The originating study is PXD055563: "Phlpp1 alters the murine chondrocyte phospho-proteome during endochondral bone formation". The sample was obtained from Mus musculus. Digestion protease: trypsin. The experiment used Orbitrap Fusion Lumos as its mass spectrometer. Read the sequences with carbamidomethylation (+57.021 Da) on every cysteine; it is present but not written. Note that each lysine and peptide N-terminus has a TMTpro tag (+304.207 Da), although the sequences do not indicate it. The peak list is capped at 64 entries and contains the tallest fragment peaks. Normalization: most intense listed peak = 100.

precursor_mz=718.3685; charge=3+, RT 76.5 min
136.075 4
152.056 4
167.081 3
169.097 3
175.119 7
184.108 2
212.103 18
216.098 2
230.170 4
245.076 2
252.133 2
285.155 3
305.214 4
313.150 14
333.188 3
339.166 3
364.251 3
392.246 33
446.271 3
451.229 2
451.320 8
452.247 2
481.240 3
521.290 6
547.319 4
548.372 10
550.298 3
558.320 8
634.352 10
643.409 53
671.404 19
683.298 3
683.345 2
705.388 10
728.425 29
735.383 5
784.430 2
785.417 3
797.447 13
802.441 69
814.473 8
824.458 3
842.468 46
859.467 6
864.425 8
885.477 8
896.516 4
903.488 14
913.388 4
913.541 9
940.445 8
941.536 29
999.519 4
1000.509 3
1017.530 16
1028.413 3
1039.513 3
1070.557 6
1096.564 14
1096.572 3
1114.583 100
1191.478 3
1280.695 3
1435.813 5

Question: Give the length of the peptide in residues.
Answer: The peptide has 18 residues.

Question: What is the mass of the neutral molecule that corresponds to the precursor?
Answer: 2152.084 Da; that is (m/z − 1.00728) times 3.

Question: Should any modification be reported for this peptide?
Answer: Yes, the peptide has phosphorylation on S3.

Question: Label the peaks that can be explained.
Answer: 1114.583 y11, 802.441 y8, 842.468 b6-H3PO4, 392.246 b1, 728.425 b5-H3PO4, 941.536 b7-H3PO4, 671.404 b4-H3PO4, 212.103 PN internal, 1017.530 y10, 903.488 y9, 313.150 PNT internal, 634.352 y6, 705.388 y7, 940.445 b6, 558.320 b3-H3PO4, 885.477 y9-H2O, 175.119 y1, 999.519 y10-H2O, 547.319 y5, 305.214 intact tag, 1039.513 b7, 785.417 y8-NH3, 333.188 y3, 481.240 PNTPA internal, 1096.572 y11-H2O, 1000.509 y10-NH3, 285.155 LGN internal, 364.251 a1, 446.271 y4, 169.097 PA internal, 216.098 NT internal, 784.430 y8-H2O, 184.108 PN-CO internal, 452.247 y9++

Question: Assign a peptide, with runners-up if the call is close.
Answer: SPS(+79.97)LGNVPNTPASTISAR, 0.98

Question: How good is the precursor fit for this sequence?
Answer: Since the calculated m/z is 718.3689, the error works out to -0.6 ppm.

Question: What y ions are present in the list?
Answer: y1, y3, y4, y5, y6, y7, y8, y9, y10 and y11.